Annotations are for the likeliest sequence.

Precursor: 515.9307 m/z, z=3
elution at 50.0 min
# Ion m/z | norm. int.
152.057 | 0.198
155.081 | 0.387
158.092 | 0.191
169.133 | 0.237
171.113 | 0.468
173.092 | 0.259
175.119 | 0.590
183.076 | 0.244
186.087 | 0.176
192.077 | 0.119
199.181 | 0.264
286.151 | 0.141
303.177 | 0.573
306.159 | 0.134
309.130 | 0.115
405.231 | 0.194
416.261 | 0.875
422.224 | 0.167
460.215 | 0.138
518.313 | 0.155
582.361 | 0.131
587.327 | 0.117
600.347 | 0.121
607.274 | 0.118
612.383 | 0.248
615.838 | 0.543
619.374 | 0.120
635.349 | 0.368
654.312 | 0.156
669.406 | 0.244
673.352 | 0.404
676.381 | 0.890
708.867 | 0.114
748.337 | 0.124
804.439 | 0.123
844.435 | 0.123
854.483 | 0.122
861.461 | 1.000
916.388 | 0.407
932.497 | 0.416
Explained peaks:
- y4, 416.261
- y1, 175.119
- y3, 303.177
- y12++, 615.838
- b9-H2O, 916.388
- y13++, 673.352
- internal GP, 155.081
- a2, 173.092
- y6, 612.383
- b2-H2O, 183.076
- y7, 669.406
- y1-NH3, 158.092
- internal GQ, 186.087
- y3-NH3, 286.151
- y9, 854.483
- y11++, 587.327
- y14++, 708.867
Interpretation: EADGYRGQGPVLGAR
ID confidence: almost certain
Chemical formula: C65H104N22O22
Mass error: +0.5 ppm
Cleavages seen: 10 of 14
From protein: Uncharacterized protein (SPO3452a, V5UZ33)
Protein's organism: Ruegeria pomeroyi
Observed mass: 1544.770 Da
Order not fixed by the main ion series: Y5-R6, G7-Q8, P10-V11, G13-A14
Apparently also in the isolation window: VAGQGTIVMR [z=2] - b2 171.113, y2 306.159, y4 518.313, y6 676.381, y7 804.439, y8 861.461, y9 932.497

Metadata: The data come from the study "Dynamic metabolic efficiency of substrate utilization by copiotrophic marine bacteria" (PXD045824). Species listed for the study: Alteromonas macleodii and Ruegeria pomeroyi DSS-3. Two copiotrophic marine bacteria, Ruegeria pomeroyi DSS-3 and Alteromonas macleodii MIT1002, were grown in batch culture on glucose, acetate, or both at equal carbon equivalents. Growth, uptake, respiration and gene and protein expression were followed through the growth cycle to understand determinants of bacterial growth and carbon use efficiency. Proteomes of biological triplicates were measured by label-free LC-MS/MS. Sample details: strain: DSS-3; material: cells; medium: glucose + acetate. The proteins had been digested by trypsin. Measured on Orbitrap Fusion.